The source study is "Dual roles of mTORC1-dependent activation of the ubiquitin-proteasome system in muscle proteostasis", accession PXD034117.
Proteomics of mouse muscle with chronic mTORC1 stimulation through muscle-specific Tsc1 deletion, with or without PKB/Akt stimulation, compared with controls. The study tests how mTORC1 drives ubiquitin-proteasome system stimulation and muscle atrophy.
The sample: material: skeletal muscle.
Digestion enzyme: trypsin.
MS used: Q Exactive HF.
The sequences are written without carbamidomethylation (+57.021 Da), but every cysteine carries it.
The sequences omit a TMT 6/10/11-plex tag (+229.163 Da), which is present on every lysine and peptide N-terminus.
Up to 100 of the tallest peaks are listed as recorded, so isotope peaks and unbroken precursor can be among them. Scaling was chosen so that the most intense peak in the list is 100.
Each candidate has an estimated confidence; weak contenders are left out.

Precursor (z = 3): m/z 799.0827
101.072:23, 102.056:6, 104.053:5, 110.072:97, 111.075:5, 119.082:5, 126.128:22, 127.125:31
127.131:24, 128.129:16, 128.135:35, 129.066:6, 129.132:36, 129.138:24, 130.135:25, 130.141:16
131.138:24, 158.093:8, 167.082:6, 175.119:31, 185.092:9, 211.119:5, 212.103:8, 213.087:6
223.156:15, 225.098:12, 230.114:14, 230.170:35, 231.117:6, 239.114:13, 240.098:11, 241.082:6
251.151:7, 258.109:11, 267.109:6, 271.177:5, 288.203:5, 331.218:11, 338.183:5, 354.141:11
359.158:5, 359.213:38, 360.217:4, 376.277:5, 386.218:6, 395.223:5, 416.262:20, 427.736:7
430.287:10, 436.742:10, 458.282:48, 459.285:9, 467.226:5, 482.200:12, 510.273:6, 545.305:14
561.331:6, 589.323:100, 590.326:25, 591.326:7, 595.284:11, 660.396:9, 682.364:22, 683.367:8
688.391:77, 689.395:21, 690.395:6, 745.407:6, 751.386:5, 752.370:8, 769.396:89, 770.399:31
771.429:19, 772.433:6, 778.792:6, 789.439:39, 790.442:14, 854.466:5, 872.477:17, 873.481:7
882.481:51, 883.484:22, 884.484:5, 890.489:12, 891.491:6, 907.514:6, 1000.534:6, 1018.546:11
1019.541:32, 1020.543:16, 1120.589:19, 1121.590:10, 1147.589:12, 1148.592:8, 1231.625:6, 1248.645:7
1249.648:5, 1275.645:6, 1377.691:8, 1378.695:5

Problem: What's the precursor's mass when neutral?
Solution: 2394.226 Da, from (m/z − 1.00728) × 3.

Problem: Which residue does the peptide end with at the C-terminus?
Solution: Arginine (R).

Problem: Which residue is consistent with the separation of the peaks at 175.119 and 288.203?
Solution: A gap of 113.084 fits leucine or isoleucine (L/I), residue mass 113.084.

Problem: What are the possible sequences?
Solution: EVMVTTQEQTHISHEQIR, probability 99%

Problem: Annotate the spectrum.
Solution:
| m/z | ion |
|---|---|
| 101.072 | immonium Q |
| 102.056 | immonium E |
| 104.053 | immonium M |
| 110.072 | immonium H |
| 111.075 | immonium H isotope |
| 126.128 | reporter ion |
| 127.125 | reporter ion |
| 127.131 | reporter ion |
| 128.129 | reporter ion |
| 128.135 | reporter ion |
| 129.132 | reporter ion |
| 129.138 | reporter ion |
| 130.135 | reporter ion |
| 130.141 | reporter ion |
| 131.138 | reporter ion |
| 158.093 | y1-NH3 |
| 175.119 | y1 |
| 211.119 | internal-TH-CO |
| 212.103 | internal-TQ-H2O |
| 223.156 | internal-HI-CO |
| 225.098 | internal-SH |
| 230.114 | internal-TQ |
| 230.170 | whole tag |
| 231.117 | internal-VM |
| 239.114 | internal-TH |
| 240.098 | internal-QE-H2O |
| 251.151 | internal-HI |
| 258.109 | internal-QE |
| 267.109 | internal-HE |
| 271.177 | y2-NH3 |
| 288.203 | y2 |
| 331.218 | a1 |
| 338.183 | internal-HIS |
| 354.141 | internal-SHE |
| 359.158 | internal-TQE |
| 359.213 | b1 |
| 360.217 | b1 isotope |
| 416.262 | y3 |
| 430.287 | a2 |
| 458.282 | b2 |
| 459.285 | b2 isotope |
| 467.226 | internal-ISHE |
| 482.200 | internal-SHEQ |
| 510.273 | y8(2+) |
| 545.305 | y4 |
| 561.331 | a3 |
| 589.323 | b3 |
| 590.326 | b3 isotope |
| 591.326 | b3 2nd isotope |
| 660.396 | a4 |
| 682.364 | y5 |
| 683.367 | y5 isotope |
| 688.391 | b4 |
| 689.395 | b4 isotope |
| 690.395 | b4 2nd isotope |
| 751.386 | y6-H2O |
| 752.370 | y6-NH3 |
| 769.396 | y6 |
| 770.399 | y6 isotope |
| 771.429 | b5-H2O |
| 772.433 | b5-H2O isotope |
| 789.439 | b5 |
| 790.442 | b5 isotope |
| 872.477 | b6-H2O |
| 873.481 | b6-H2O isotope |
| 882.481 | y7 |
| 883.484 | y7 isotope |
| 884.484 | y7 2nd isotope |
| 890.489 | b6 |
| 891.491 | b6 isotope |
| 1000.534 | b7-H2O |
| 1018.546 | b7 |
| 1019.541 | y8 |
| 1020.543 | y8 isotope |
| 1120.589 | y9 |
| 1121.590 | y9 isotope |
| 1147.589 | b8 |
| 1148.592 | b8 isotope |
| 1231.625 | y10-NH3 |
| 1248.645 | y10 |
| 1249.648 | y10 isotope |
| 1275.645 | b9 |
| 1377.691 | y11 |
| 1378.695 | y11 isotope |

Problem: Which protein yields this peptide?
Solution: Titin (Ttn, A2ASS6), residues 496 to 513.

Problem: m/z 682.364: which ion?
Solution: The signal at m/z 682.364 is annotated y5: the last 5 residues (HEQIR), charge 1+.

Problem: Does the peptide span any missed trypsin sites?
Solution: No missed sites.

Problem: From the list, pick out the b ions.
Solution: b1, b2, b3, b4, b5, b6, b7, b8 and b9.